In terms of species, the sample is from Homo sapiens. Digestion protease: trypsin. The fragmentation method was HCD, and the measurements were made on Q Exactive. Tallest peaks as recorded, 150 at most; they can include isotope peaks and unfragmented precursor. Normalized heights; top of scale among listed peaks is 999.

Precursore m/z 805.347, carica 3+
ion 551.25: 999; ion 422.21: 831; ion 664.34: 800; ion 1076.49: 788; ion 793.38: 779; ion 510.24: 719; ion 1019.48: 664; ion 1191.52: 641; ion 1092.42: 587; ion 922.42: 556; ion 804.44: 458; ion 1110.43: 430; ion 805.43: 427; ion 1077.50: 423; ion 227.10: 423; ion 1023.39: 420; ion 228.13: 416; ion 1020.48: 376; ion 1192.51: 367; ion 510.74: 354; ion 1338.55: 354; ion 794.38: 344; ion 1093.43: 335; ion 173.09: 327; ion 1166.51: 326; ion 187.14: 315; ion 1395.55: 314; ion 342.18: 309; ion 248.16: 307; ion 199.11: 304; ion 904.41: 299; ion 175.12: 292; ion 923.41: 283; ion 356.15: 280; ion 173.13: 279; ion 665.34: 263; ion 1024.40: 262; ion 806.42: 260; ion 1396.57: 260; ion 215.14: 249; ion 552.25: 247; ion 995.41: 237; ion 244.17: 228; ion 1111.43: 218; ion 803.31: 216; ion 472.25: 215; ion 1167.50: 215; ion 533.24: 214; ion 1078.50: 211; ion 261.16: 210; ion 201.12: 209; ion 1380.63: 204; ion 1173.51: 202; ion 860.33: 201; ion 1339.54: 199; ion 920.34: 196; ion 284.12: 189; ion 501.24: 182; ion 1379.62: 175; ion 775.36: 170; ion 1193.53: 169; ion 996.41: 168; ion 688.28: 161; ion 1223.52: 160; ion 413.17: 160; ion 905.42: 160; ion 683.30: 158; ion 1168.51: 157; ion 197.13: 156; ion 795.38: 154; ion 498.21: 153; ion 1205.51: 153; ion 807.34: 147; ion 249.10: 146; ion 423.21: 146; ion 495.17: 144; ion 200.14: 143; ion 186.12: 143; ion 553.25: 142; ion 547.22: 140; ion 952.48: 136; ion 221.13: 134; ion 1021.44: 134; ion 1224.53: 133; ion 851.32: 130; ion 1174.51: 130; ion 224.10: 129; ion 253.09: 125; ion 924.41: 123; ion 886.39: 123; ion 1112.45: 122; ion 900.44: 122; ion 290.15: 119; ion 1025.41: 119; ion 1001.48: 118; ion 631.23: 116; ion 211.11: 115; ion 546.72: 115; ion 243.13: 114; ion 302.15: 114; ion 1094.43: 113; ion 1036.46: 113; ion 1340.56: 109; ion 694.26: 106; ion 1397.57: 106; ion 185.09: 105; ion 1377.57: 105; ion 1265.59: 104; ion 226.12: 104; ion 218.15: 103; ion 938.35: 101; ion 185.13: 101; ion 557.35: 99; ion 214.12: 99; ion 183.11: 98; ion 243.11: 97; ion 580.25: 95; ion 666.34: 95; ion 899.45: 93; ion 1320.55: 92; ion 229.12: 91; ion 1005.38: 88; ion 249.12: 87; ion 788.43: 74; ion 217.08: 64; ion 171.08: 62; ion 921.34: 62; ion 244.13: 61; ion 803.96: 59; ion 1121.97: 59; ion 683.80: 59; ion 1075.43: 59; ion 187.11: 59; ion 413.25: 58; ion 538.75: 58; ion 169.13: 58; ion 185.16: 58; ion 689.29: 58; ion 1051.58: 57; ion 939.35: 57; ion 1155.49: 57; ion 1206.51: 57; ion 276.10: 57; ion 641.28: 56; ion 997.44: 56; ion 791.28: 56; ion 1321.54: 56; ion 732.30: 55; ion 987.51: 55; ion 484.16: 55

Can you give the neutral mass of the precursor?
Taking the proton mass 1.00728 off the m/z and then multiplying by 3 gives 2413.019 Da.

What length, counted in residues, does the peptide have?
21 residues.

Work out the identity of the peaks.
173.09 b(2), 173.13 int(SL-CO), 183.11 int(SL-H2O), 199.11 int(PE-CO), 201.12 int(SL), 215.14 int(EI-CO), 221.13 int(TF-CO), 227.10 int(PE), 229.12 int(LD), 243.13 int(EI), 248.16 y(2), 249.12 int(TF), 253.09 int(HD), 276.10 int(C(pam)T), 284.12 int(GPE), 302.15 b(3)-H2O, 356.15 int(PEE), 413.17 int(GPEE), 422.21 y(3), 423.21 y(3) M+1, 484.16 int(GC(pam)HD), 501.24 y(8)-H2O 2+, 510.24 y(8) 2+, 510.74 y(8) 2+ M+1, 533.24 y(4)-H2O, 538.75 y(9) 2+, 546.72 b(10)-H2O 2+, 547.22 b(10)-H2O 2+ M+1, 551.25 y(4), 552.25 y(4) M+1, 553.25 y(4) M+2, 664.34 y(5), 665.34 y(5) M+1, 666.34 y(5) M+2, 688.28 b(6), 689.29 b(6) M+1, 775.36 y(6)-H2O, 793.38 y(6), 794.38 y(6) M+1, 803.31 b(7), 860.33 b(8), 904.41 y(7)-H2O, 905.42 y(7)-H2O M+1, 922.42 y(7), 995.41 a(9), 996.41 a(9) M+1, 1005.38 b(9)-H2O, 1019.48 y(8), 1020.48 y(8) M+1, 1023.39 b(9), 1076.49 y(9), 1077.50 y(9) M+1, 1078.50 y(9) M+2, 1092.42 b(10)-H2O, 1093.43 b(10)-H2O M+1, 1094.43 b(10)-H2O M+2, 1110.43 b(10), 1111.43 b(10) M+1, 1173.51 y(10)-H2O, 1174.51 y(10)-H2O M+1, 1191.52 y(10), 1192.51 y(10) M+1, 1193.53 y(10) M+2, 1205.51 b(11)-H2O, 1206.51 b(11)-H2O M+1, 1223.52 b(11), 1224.53 b(11) M+1, 1338.55 b(12), 1339.54 b(12) M+1, 1340.56 b(12) M+2, 1377.57 b(13)-H2O, 1395.55 b(13)

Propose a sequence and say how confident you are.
{"ATFGC(pam)HDGYSLDGPEEIEC(pam)TK": "secure"}